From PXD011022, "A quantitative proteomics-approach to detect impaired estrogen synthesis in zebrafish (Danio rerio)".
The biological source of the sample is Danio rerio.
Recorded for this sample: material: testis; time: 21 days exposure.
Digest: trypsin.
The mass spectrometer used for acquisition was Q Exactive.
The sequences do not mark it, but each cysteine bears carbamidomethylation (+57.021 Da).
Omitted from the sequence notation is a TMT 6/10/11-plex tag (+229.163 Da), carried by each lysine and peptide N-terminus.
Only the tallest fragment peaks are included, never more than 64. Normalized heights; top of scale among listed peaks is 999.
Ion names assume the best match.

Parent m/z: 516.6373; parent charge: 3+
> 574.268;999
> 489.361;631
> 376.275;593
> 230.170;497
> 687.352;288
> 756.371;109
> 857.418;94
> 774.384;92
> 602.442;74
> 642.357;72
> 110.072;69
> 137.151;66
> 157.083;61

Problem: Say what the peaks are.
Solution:
- 376.28: y_1 +K
- 489.36: y_2 +L
- 602.44: y_3 +I
- 574.27: b_3 +NDD
- 687.35: b_4 +L
- 774.38: b_5 +S
- 756.37: b_5-H2O
- 857.42: b_6-H2O
- 230.17: tag ion

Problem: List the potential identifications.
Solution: NDDLSTAILK
ID confidence: 99%
Lower-ranked matches: nothing close

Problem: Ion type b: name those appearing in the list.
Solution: b3, b4 and b5.

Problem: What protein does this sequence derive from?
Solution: Transitional endoplasmic reticulum ATPase (vcp, Q7ZU99), residues 9 to 18.

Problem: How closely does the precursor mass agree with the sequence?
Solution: Computed m/z 516.6397, giving -4.6 ppm error.